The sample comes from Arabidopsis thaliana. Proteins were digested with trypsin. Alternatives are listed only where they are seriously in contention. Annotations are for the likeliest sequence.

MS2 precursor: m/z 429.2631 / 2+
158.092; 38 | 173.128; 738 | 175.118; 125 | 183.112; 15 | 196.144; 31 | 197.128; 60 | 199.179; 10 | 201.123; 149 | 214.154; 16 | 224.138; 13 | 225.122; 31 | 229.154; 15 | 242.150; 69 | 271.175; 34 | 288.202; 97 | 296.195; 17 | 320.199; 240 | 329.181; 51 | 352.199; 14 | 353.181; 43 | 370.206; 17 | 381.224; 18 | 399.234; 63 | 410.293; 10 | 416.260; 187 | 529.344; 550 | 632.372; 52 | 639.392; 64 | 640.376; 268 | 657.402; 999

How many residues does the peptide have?
7 residues.

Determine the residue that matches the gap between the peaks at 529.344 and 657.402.
Subtraction gives 128.058, which matches the residue mass of glutamine (Q) (128.059).

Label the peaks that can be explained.
| m/z | ion |
|---|---|
| 175.118 | y1+ +R |
| 288.202 | y2+ +L |
| 416.260 | y3+ +Q |
| 529.344 | y4+ +L |
| 657.402 | y5+ +Q |
| 201.123 | b2+ +SL |
| 329.181 | b3+ +Q |
| 158.092 | y1-NH3+ |
| 271.175 | y2-NH3+ |
| 399.234 | y3-NH3+ |
| 640.376 | y5-NH3+ |
| 183.112 | b2-H2O+ |
| 173.128 | a2+ |
| 214.154 | internal LQ-CO |
| 242.150 | internal LQ |
| 370.206 | internal QLQ |

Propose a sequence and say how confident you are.
SLQLQLR 0.99

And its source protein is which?
Probable alpha,alpha-trehalose-phosphate synthase [UDP-forming] 8 (TPS8, Q0WUI9), residues 87 to 93 (other genes whose proteins hold it: 3).

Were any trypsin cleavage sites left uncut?
None were missed.